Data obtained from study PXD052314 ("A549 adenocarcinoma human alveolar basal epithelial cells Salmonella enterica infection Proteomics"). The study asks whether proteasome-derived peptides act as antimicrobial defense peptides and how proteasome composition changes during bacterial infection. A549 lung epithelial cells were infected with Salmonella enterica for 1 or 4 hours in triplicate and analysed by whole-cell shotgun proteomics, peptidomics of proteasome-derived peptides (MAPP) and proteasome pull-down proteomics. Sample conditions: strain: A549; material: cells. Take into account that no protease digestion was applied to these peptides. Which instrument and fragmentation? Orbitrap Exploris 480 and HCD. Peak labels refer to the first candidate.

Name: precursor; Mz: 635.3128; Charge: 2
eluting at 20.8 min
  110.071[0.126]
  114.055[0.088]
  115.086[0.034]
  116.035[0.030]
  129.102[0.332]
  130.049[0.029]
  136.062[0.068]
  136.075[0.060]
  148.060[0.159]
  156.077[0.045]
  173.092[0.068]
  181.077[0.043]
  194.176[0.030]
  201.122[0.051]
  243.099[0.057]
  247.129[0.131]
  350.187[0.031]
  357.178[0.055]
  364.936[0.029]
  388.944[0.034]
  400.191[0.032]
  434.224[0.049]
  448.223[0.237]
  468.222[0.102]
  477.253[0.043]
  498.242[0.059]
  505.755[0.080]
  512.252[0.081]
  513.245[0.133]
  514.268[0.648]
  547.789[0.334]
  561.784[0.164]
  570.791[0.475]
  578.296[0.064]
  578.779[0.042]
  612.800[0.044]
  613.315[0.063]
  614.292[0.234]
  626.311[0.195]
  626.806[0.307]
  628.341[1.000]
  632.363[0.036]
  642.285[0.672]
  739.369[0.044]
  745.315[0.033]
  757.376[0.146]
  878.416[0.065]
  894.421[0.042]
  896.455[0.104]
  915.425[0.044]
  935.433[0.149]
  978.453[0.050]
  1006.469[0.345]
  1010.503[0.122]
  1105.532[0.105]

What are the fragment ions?
148.060 is y1, 247.129 is y2, 628.341 is y6, 757.376 is y7, 514.268 is y9^2, 114.055 is b1, 243.099 is b2, 513.245 is b4, 642.285 is b5, 448.223 is b7^2, 512.252 is b9^2, 561.784 is b10^2, 130.049 is y1-18, 357.178 is y4-18, 739.369 is y7-18, 896.455 is y8-17, 1010.503 is y9-17, 505.755 is y9-17^2, 878.416 is b7-17, 935.433 is b8-17, 468.222 is b8-17^2, 1006.469 is b9-17, 1105.532 is b10-17, 614.292 is a5, 626.311 is parent-18^2, 400.191 is int ENR

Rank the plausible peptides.
[+42.0106]-AENREPRGAVE
Assignment confidence: 0.99

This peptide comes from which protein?
Ribonuclease P protein subunit p20 (POP7, O75817, Homo sapiens), residues 2 to 12.

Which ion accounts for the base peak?
The ion observed at m/z 628.341 is y6. It represents the last 6 residues (PRGAVE), charge 1+.

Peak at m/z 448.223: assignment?
The peak at m/z 448.223 belongs to b7^2, i.e. the first 7 residues (AENREPR), charge 2+.

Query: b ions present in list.
b1, b2, b4, b5, b7, b9 and b10.